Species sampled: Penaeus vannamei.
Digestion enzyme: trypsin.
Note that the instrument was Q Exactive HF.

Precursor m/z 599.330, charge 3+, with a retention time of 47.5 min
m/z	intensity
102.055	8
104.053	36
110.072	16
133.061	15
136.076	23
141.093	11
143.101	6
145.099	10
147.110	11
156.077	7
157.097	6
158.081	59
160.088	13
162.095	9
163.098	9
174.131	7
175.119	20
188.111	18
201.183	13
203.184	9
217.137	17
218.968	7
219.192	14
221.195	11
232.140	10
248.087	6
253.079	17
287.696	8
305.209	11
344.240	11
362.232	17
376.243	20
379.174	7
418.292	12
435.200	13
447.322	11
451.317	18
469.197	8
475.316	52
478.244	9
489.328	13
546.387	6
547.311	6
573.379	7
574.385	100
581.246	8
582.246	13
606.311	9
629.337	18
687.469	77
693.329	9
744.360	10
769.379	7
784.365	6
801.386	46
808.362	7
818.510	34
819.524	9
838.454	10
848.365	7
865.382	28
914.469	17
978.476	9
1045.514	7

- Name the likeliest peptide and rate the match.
  1) [iTRAQ8plex]-GIVIMIGDNTVM[Oxidation]GR [99%]

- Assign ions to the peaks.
  104.053 is immonium M, 175.119 is y(1), 232.140 is y(2), 362.232 is b(1), 379.174 is y(3), 447.322 is a(2), 475.316 is b(2), 478.244 is y(4), 546.387 is a(3), 574.385 is b(3), 629.337 is y(6)-64, 687.469 is b(4), 693.329 is y(6), 744.360 is y(7)-64, 801.386 is y(8)-64, 808.362 is y(7), 818.510 is b(5), 865.382 is y(8), 914.469 is y(9)-64, 1045.514 is y(10)-64

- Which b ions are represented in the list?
  b1, b2, b3, b4 and b5.

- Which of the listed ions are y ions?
  y1, y2, y3, y4, y6, y7 and y8.

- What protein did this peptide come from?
  Na(+)/K(+)-exchanging ATPase (C7M84_013239, A0A423SWH3), residues 446 to 459; number of other genes with the same peptide: 3.